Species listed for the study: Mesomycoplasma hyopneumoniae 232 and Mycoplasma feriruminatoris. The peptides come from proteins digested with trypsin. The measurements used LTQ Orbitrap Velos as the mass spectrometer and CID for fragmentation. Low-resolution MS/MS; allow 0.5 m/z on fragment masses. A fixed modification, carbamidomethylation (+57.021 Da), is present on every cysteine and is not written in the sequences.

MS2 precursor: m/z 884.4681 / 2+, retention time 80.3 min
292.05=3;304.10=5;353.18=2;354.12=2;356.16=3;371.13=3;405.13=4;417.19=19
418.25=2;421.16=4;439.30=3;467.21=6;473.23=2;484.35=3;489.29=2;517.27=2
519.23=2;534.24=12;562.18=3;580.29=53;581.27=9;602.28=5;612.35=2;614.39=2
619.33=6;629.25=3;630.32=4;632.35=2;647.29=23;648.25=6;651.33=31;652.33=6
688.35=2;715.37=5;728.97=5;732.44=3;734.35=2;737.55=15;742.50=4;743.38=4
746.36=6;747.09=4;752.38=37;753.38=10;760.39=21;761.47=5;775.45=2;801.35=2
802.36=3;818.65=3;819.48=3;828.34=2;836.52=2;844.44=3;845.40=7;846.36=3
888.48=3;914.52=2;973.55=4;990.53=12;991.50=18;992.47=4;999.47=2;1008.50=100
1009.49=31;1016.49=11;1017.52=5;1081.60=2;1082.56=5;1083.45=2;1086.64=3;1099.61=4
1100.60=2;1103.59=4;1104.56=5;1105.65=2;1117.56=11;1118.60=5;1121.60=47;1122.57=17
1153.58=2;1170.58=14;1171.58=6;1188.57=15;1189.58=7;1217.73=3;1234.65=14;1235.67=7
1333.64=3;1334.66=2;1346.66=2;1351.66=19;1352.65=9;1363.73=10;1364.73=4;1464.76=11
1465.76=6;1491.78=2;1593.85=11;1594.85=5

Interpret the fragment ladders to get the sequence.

The precursor at m/z 884.4681, charge 2+, has a neutral mass of 1766.922 Da.

y-ion series, C-terminus onward, starting at 19.018 (water plus a proton):
y2 304.10: +285.08 = a gap, perhaps E + R, or V + W
y3 417.19: +113.09 = L/I
y4 580.29: +163.10 = Y
y5 651.33: +71.04 = A
y6 752.38: +101.05 = T
y8 1008.50: +256.12 = maybe K/Q + K/Q
y9 1121.60: +113.10 = L/I
y10 1234.65: +113.05 = L/I
y11 1363.73: +129.08 = E
y12 1491.78: +128.05 = K/Q
Last y ion to MH+: 276.15 = a gap, perhaps E + F, or E + M(+15.99), or L/I + Y

Reading the b ions from the N-terminus, with a proton (1.007) as the start:
b 405.13: +404.12 = an unresolved gap
b 534.24: +129.11 = E
b 647.29: +113.05 = L/I
b 760.39: +113.10 = L/I
b 888.48: +128.09 = K/Q
b 1016.49: +128.01 = K/Q
b 1117.56: +101.07 = T
b 1188.57: +71.01 = A
b 1351.66: +163.09 = Y
b 1464.76: +113.10 = L/I
b 1593.85: +129.09 = E
The whole peptide (MH+ - H2O) lies 156.07 above the last b ion, matching R

From these steps alone: (276.15 Da)(K/Q)ELL(K/Q)(K/Q)TAYLER. Any L could be I.

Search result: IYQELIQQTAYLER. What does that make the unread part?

276.15 = IY (calculated 276.147)
Peptide mass: 1766.920 Da (calculated).

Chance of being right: 99%
Peak annotations: 304.10 y2 | 417.19 y3 | 580.29 y4 | 651.33 y5 | 752.38 y6 | 1008.50 y8 | 1121.60 y9 | 1234.65 y10 | 1363.73 y11 | 1491.78 y12 | 746.36 y12++ | 405.13 b3 | 534.24 b4 | 647.29 b5 | 760.39 b6 | 888.48 b7 | 1016.49 b8 | 1117.56 b9 | 1188.57 b10 | 1351.66 b11 | 1464.76 b12 | 1593.85 b13 | 734.35 y6-H2O | 990.53 y8-H2O | 991.50 y8-NH3 | 1103.59 y9-H2O | 1104.56 y9-NH3 | 1217.73 y10-NH3 | 1346.66 y11-NH3 | 737.55 y12-H2O++ | 517.27 b4-NH3 | 629.25 b5-H2O | 630.32 b5-NH3 | 742.50 b6-H2O | 743.38 b6-NH3 | 999.47 b8-NH3 | 1099.61 b9-H2O | 1170.58 b10-H2O | 1333.64 b11-H2O | 619.33 a5 | 732.44 a6 | 418.25 y3 isotope | 581.27 y4 isotope | 648.25 b5 isotope | 652.33 y5 isotope | 753.38 y6 isotope | 761.47 b6 isotope | 992.47 y8-NH3 isotope | 1009.49 y8 isotope | 1017.52 b8 isotope | 1105.65 y9-NH3 isotope | 1118.60 b9 isotope | 1122.57 y9 isotope | 1189.58 b10 isotope | 1235.67 y10 isotope | 1352.65 b11 isotope | 1364.73 y11 isotope | 1465.76 b12 isotope | 1594.85 b13 isotope